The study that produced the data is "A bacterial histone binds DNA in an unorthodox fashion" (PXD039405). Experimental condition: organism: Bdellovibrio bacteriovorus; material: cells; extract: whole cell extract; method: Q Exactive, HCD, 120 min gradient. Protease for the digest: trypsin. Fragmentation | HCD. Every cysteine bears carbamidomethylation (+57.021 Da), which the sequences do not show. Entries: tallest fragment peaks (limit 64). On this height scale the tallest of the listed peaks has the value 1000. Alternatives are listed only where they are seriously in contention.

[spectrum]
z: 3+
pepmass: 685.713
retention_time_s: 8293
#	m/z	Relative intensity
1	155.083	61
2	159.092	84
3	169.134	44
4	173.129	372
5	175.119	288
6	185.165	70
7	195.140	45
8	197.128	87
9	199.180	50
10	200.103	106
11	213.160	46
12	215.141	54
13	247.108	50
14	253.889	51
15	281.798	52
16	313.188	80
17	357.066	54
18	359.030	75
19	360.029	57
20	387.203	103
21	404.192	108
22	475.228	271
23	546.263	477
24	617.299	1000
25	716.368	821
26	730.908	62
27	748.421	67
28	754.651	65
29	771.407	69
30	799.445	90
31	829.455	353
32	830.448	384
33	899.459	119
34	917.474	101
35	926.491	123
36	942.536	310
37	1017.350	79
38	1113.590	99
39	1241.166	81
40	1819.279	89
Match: GAALQELSFPVLIVAAANDR, 0.99
PTMs: none | Molecular formula: C92H151N25O28 | Matched intensity: 68% | Protein's organism: Bdellovibrio bacteriovorus | Observed mass: 2054.117 Da | Residues the ladder does not order: G1-A3, Q5-F9, P10-V11, N18-D19
Marked peaks: 175.12 y1, 404.19 y3, 475.23 y4, 546.26 y5, 617.30 y6, 716.37 y7, 829.46 y8, 942.54 y9, 200.10 b3, 313.19 b4, 917.47 b9, 1113.59 b11, 799.45 y15-NH3++, 899.46 b9-H2O, 169.13 internal PV-CO, 185.17 internal VL-CO, 197.13 internal PV, 213.16 internal VL